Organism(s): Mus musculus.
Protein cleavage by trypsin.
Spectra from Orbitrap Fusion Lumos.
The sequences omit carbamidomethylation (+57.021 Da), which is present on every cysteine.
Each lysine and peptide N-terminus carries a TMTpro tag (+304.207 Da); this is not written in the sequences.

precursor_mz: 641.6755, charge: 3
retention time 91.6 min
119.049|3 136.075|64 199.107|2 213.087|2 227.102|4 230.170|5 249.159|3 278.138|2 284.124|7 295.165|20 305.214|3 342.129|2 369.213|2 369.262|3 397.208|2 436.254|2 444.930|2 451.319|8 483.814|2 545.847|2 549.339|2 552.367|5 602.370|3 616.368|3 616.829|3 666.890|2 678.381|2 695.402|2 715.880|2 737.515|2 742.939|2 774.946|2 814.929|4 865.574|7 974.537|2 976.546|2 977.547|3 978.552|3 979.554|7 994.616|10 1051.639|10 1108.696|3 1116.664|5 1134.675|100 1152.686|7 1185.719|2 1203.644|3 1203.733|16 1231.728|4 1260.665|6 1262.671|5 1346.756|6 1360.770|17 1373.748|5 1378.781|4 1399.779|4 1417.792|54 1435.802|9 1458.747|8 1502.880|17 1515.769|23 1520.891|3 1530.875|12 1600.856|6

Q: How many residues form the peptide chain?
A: The peptide has 11 residues.

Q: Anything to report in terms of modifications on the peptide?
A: Yes. What should be reported: phosphorylation on T5.

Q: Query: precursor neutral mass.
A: Subtract 1.00728 from the m/z and multiply the result by 3: 1922.005 Da.

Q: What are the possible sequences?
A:
- KQEGT[Phospho]PEGLYL (prob. 99%)

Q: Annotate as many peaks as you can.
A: 136.075 is imm Y; 199.107 is int. PE-CO; 227.102 is int. PE; 284.124 is int. PEG; 295.165 is y2; 305.214 is tag ion; 369.262 is b1^2+; 397.208 is int. PEGL; 616.368 is b6-H3PO4^2+; 616.829 is b5^2+; 737.515 is b1; 814.929 is b9^2+; 865.574 is b2; 994.616 is b3; 1051.639 is b4; 1134.675 is b5-H3PO4; 1231.728 is b6-H3PO4; 1360.770 is b7-H3PO4; 1417.792 is b8-H3PO4; 1458.747 is b7; 1515.769 is b8; 1530.875 is b9-H3PO4